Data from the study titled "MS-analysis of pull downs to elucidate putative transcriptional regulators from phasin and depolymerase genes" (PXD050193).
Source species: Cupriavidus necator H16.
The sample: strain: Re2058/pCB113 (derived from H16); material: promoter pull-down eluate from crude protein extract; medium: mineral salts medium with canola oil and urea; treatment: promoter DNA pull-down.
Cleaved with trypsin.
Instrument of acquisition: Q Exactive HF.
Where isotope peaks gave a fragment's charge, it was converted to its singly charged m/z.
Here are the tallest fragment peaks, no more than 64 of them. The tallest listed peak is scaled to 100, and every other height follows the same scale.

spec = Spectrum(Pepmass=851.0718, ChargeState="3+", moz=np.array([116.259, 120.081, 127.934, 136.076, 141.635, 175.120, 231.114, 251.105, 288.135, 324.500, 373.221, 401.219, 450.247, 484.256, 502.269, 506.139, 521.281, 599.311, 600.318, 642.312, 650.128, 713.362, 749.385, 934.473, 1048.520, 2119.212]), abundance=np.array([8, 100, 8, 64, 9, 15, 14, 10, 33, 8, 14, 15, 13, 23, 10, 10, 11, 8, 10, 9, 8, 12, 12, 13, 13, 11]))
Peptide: [Delta:H(2)C(2)]-FGGLTASAFYSFNNNGQEVAGAFR
Probability correct: 40%
Other contenders: none found
Explained peaks:
| m/z | ion |
|---|---|
| 120.08 | Imm-F |
| 136.08 | Imm-Y |
| 175.12 | y1 |
| 231.11 | b2 |
| 251.11 | int YS |
| 288.14 | b3 |
| 373.22 | a4 |
| 401.22 | b4 |
| 450.25 | y4 |
| 484.26 | b5-H2O |
| 502.27 | b5 |
| 521.28 | y5 |
| 713.36 | b8-H2O |
| 749.39 | y7 |
| 934.47 | y9 |
| 1048.52 | y10 |